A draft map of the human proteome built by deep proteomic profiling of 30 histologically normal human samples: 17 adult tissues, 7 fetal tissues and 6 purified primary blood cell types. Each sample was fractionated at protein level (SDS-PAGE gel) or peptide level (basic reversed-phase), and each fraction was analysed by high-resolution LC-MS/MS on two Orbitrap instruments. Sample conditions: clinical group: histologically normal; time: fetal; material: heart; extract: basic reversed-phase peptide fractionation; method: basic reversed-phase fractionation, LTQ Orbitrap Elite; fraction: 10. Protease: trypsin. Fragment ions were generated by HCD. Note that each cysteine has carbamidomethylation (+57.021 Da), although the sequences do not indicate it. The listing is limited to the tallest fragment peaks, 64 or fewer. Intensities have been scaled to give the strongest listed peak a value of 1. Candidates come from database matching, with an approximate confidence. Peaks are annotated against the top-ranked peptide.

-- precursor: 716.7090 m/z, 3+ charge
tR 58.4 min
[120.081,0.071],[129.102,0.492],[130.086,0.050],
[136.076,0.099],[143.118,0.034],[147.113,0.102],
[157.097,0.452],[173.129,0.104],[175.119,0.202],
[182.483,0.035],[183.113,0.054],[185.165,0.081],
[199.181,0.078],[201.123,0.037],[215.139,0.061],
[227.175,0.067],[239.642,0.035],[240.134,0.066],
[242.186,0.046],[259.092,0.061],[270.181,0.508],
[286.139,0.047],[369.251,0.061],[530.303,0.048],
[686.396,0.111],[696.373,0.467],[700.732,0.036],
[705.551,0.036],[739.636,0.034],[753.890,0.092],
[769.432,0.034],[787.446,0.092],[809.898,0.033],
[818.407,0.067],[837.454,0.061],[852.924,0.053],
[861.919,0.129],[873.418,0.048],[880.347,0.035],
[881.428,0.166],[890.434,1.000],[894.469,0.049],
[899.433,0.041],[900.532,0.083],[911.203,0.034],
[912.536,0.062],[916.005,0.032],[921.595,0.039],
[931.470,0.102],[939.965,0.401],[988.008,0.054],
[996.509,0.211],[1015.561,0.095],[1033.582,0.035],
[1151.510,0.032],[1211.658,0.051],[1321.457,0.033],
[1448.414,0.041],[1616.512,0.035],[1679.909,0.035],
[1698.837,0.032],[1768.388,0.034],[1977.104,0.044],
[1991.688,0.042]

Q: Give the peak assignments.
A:
175.119,y1 +R
530.303,y4 +QNL
686.396,y6 +GV
787.446,y7 +T
900.532,y8 +L
1015.561,y9 +D
696.373,y12(2+) +YGR
753.890,y13(2+) +D
818.407,y14(2+) +E
861.919,y15(2+) +S
890.434,y16(2+) +G
939.965,y17(2+) +V
996.509,y18(2+) +L
157.097,b1 +(+43.01)-L
270.181,b2 +L
369.251,b3 +V
809.898,b15(2+)
769.432,y7-H2O
1211.658,y11-NH3
852.924,y15-H2O(2+)
881.428,y16-H2O(2+)
931.470,y17-NH3(2+)
988.008,y18-NH3(2+)
129.102,a1
242.186,a2
215.139,int(LT)
136.076,Y immonium

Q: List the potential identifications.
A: (+43.01)-LLVGSEDYGRDLTGVQNLR
Confidence: high

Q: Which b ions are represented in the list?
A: b1, b2, b3 and b15.

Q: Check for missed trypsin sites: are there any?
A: 1 found, after R10.

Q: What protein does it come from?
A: Spectrin alpha chain, non-erythrocytic 1 (SPTAN1, Q13813), residues 1785 to 1803.